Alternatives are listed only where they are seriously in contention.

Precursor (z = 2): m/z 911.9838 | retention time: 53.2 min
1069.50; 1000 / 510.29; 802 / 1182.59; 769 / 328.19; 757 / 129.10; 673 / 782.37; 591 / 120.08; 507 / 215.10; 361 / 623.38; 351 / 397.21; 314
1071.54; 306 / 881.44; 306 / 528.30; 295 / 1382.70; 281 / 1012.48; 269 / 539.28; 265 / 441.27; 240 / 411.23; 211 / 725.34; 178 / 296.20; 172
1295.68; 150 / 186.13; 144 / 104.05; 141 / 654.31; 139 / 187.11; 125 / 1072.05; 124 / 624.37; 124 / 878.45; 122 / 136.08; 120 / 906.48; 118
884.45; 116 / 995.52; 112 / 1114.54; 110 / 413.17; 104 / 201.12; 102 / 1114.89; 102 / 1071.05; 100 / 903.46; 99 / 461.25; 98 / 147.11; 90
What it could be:
1. DVILSIIGMVGADGATYK - 99%
PTMs: none | Error: -0.9 ppm | Intensity explained: 75% | Cleavages seen: 14 of 17 | Precursor neutral mass: 1821.953 Da
Fragment matches:
| m/z | ion |
|---|---|
| 104.05 | imm M |
| 129.10 | y1-18 |
| 136.08 | imm Y |
| 147.11 | y1 |
| 187.11 | a2 |
| 201.12 | int. LS |
| 215.10 | b2 |
| 328.19 | b3 |
| 411.23 | y3 |
| 441.27 | b4 |
| 510.29 | b5-18 |
| 528.30 | b5 |
| 539.28 | y5 |
| 623.38 | b6-18 |
| 654.31 | y6 |
| 725.34 | y7 |
| 782.37 | y8 |
| 881.44 | y9 |
| 1012.48 | y10 |
| 1069.50 | y11 |
| 1182.59 | y12 |
| 1295.68 | y13 |
| 1382.70 | y14 |

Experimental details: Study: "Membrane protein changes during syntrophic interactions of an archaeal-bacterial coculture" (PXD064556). Species listed for the study: Nitratidesulfovibrio vulgaris str. Hildenborough and Methanococcus maripaludis S2. Recorded for this sample: treatment: monoculture; material: whole cells; medium: CCMA medium, anaerobic, 37 °C; time: stationary phase. Cleaved with trypsin. Data were collected with HCD fragmentation on Orbitrap Exploris 480.